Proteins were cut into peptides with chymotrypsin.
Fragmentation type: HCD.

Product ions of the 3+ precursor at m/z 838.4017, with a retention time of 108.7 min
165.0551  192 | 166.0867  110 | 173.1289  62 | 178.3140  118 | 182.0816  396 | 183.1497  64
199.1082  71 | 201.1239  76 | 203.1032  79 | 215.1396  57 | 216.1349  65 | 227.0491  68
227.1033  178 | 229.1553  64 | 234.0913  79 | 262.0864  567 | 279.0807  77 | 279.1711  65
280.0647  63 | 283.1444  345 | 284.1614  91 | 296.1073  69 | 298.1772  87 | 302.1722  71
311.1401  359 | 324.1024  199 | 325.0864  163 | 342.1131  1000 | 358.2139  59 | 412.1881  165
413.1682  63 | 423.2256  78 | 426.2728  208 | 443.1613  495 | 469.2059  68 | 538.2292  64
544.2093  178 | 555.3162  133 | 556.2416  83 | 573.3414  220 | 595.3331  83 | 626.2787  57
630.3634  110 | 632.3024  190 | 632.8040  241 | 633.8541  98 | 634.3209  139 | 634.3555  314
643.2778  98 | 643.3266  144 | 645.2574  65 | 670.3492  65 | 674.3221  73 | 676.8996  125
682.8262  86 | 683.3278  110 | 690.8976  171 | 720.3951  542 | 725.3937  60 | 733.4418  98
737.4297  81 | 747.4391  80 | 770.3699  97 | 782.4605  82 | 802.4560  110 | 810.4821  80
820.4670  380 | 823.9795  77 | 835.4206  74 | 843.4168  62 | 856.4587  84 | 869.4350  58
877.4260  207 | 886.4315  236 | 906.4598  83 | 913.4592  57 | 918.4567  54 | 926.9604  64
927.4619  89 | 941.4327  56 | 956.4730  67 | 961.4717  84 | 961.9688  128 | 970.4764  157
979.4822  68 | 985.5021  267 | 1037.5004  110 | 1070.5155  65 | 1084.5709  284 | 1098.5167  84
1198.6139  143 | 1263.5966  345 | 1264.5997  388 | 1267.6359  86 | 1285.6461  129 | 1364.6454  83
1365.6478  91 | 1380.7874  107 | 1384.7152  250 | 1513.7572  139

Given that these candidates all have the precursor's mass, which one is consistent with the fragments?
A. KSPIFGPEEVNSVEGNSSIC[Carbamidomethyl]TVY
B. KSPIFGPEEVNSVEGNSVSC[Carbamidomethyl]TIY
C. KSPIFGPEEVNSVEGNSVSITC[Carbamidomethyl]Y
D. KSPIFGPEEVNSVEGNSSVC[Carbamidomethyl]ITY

Final answer: C, KSPIFGPEEVNSVEGNSVSITC[Carbamidomethyl]Y. Per candidate, the matched b and y ions number 14 for A, 17 for B, 19 for C and 16 for D.

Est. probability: 99%
Explained peaks: y1 182.0816 | y2 342.1131 | y3 443.1613 | y4 556.2416 | y5 643.2778 | b2 216.1349 | b4 426.2728 | b5 573.3414 | b6 630.3634 | b8 856.4587 | b9 985.5021 | b10 1084.5709 | b11 1198.6139 | b12 1285.6461 | b12++ 643.3266 | b13 1384.7152 | b14 1513.7572 | b17++ 886.4315 | b19++ 979.4822 | y2-H2O 324.1024 | y4-H2O 538.2292 | b2-NH3 199.1082 | b12-H2O 1267.6359 | b12-H2O++ 634.3209 | b17-H2O++ 877.4260 | b18-H2O++ 926.9604 | b19-H2O++ 970.4764 | internal-SIT-H2O 284.1614 | internal-SPI 298.1772 | internal-SIT 302.1722 | internal-PIF 358.2139 | internal-GPEE 413.1682 | b18-H2O++ M+1 927.4619